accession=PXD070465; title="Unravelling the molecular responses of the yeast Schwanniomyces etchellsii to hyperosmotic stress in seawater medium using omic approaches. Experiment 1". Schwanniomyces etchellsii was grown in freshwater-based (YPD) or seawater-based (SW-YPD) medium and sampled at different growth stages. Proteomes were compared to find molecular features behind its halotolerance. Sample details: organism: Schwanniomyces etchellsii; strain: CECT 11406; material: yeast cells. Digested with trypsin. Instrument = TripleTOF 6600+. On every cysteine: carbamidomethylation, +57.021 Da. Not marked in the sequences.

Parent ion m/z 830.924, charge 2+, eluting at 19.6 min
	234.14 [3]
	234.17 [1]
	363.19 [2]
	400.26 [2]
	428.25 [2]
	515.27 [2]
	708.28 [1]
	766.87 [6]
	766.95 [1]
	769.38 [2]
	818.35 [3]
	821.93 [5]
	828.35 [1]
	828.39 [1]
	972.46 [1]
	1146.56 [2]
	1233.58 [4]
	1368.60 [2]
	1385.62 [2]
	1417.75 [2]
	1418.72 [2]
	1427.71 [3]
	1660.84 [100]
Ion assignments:
y2 +SK: 234.14
y3 +E: 363.19
y6 +EYY: 818.35
y9 +SLK: 1146.56
y10 +S: 1233.58
y13++ +DAL: 766.87
b4: 428.25
b5 +S: 515.27
Proposed sequence: KDALSSLKEYYESK - strong
Modifications: none
Calculated monoisotopic mass: 1659.8356 Da
Share of listed intensity explained: 16%
Residues whose order the peaks leave open: D2-L4, S6-K8, E9-Y11, S13-K14